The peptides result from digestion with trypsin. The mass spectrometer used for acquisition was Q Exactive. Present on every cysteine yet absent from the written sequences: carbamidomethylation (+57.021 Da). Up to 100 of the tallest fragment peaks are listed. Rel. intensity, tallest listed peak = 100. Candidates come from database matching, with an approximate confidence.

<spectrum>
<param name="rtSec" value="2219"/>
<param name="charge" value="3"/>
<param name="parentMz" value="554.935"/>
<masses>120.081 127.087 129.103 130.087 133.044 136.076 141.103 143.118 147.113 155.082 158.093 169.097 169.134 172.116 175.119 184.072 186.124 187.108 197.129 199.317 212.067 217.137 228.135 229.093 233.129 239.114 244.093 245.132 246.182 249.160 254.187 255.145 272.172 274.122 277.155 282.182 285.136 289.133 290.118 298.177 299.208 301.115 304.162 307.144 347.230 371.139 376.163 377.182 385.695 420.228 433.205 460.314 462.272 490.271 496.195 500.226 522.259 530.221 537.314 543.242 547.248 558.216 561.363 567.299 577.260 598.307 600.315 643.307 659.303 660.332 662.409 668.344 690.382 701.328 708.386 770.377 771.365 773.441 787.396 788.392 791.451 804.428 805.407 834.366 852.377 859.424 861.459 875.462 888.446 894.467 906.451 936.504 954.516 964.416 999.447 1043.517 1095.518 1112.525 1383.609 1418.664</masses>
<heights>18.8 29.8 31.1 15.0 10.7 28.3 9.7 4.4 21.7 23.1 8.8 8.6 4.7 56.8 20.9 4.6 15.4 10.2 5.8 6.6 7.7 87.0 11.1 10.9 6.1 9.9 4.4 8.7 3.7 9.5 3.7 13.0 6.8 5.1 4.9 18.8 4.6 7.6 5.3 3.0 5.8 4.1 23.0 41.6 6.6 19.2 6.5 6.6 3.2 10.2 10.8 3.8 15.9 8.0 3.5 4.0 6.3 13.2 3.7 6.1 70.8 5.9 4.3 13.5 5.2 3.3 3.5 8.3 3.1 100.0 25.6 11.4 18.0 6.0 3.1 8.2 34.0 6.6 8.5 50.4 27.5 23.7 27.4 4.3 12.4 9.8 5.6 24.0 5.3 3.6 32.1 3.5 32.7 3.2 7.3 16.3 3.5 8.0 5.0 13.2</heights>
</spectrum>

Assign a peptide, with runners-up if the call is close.
1. MINNFHTHTFLCK [0.99]

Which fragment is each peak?
217.137 is a2; 307.144 is y2; 906.451 is y7; 129.103 is y1-H2O; 805.407 is y6; 147.113 is y1; 120.081 is imm(F); 1043.517 is y8; 130.087 is y1-NH3; 567.299 is y4; 1418.664 is y11; 668.344 is y5; 133.044 is imm(C(cam)); 420.228 is y3; 245.132 is b2; 787.396 is y6-H2O; 289.133 is y2-H2O; 376.163 is int. NNF; 522.259 is y8++; 701.328 is y11-NH3++; 888.446 is y7-H2O; 290.118 is y2-NH3; 500.226 is int. NFHT
Probable second peptide in the scan: GPYETTLTVK [z=2] - 155.082 is b2; 246.182 is y2; 347.230 is y3; 460.314 is y4; 561.363 is y5; 662.409 is y6; 791.451 is y7; 954.516 is y8